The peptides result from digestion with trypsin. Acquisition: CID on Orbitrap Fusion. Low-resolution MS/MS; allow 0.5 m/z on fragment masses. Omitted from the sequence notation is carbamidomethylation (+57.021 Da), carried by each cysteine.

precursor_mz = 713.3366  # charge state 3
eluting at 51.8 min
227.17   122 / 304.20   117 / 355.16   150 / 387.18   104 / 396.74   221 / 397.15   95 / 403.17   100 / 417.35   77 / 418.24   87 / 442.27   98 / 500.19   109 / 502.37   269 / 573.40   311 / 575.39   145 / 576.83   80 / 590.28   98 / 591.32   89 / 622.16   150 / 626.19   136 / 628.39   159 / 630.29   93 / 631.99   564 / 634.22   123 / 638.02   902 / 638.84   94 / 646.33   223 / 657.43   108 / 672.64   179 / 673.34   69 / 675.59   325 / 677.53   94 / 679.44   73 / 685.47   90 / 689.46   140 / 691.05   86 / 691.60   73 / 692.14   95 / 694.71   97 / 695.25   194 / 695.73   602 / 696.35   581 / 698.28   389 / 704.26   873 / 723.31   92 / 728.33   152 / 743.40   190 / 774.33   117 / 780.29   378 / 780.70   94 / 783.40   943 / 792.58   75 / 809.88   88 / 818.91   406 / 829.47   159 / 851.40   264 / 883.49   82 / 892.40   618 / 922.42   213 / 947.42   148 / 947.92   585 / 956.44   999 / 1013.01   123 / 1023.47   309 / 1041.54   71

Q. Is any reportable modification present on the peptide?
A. Yes, it is modified: oxidation on M4.

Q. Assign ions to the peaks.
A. y4 (442.27), y6 (657.43), y7 (728.33), y8 (829.47), y10(2+) (576.83), y11(2+) (634.22), y12(2+) (698.28), y14(2+) (783.40), y15(2+) (818.91), y16(2+) (892.40), y17(2+) (956.44), y17(3+) (638.02), y18(2+) (1013.01), b2 (227.17), b3 (355.16), b4 (502.37), b5 (573.40), b6 (630.29), b7 (743.40), y11-18(3+) (417.35)

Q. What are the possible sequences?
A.
  ILQM(ox)AGIQDCYTASQGHTK (confidence 0.99)

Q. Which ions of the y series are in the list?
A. y4, y6, y7, y8, y10, y11, y12, y14, y15, y16, y17 and y18.

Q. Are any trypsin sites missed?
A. None were missed.

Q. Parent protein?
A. Small ribosomal subunit protein uS5 (AB1Y20_004069, A0AB34J8R8), residues 201 to 219.